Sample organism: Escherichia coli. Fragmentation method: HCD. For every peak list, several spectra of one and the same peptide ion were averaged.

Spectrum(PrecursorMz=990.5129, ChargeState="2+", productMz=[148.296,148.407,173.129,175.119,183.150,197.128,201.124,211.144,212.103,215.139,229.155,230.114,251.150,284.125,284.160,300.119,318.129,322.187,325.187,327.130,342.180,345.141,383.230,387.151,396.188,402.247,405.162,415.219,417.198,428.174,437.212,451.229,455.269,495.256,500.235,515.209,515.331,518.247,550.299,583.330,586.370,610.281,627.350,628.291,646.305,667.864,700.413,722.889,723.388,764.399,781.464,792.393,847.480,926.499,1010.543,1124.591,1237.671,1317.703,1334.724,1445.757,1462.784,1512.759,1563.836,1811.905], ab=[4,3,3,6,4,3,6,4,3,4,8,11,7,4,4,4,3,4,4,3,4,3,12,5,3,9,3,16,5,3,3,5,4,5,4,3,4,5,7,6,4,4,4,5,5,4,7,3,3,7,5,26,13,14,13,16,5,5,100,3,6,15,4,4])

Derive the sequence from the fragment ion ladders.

With a charge of 2+, the precursor at m/z 990.5129 amounts to 1979.011 Da as a neutral molecule.

The y series goes from the C-terminus, and its starting value is water plus a proton (19.018):
y1 175.119: +156.101 = R
y? 402.247: +227.128 = maybe A + R, or L/I + N, or Q + V; order not shown
y? 515.331: +113.084 = L/I
y? 586.370: +71.039 = A
y? 700.413: +114.043 = N
y? 847.480: +147.067 = F
y? 1010.543: +163.063 = Y
y? 1124.591: +114.048 = N
y? 1237.671: +113.080 = L/I
y? 1334.724: +97.053 = P
y? 1462.784: +128.060 = Q
y? 1563.836: +101.052 = T
From the final y ion to the whole peptide (MH+): 416.18 = an unassigned stretch

b ladder (N-terminus first), start = proton (1.007):
b2 201.124: +200.117 = maybe L/I + S, or T + V; order not shown
b4 417.198: +216.074 = maybe C + L/I, or D + T, or E + S; order not shown
b5 518.247: +101.049 = T
b6 646.305: +128.058 = Q

So far the sequence reads <gap 200.117><gap 216.074>TQPLNYFNAL<gap 227.128>R, with masses in place of the unread parts. L is written for L/I.

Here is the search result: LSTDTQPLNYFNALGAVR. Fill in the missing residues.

- LS: calculated 200.116, observed 200.117
- TD: calculated 216.075, observed 216.074
- GAV: calculated 227.127, observed 227.128
Whole peptide: calculated 1979.011 Da, measured 1979.011.

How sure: 99%
Ions assigned:
mz,ion
1334.724,y12
1124.591,y10
847.480,y8
1010.543,y9
230.114,int(TQ)
402.247,y4
700.413,y7
175.119,y1
1462.784,y13
201.124,b2
1237.671,y11
1317.703,y12-NH3
417.198,b4
628.291,b6-H2O
518.247,b5
646.305,b6
500.235,b5-H2O
515.331,y5
325.187,int(PLN)
586.370,y6
284.160,b3-H2O
183.150,int(PL-CO)
211.144,int(PL)
667.864,y12(2+)
300.119,int(TDT-H2O)
1563.836,y14
405.162,int(STDT)
1445.757,y13-NH3
212.103,int(TQ-H2O)
327.130,int(DTQ-H2O)
345.141,int(DTQ)
723.388,y13-NH3(2+)
318.129,int(TDT)
173.129,a2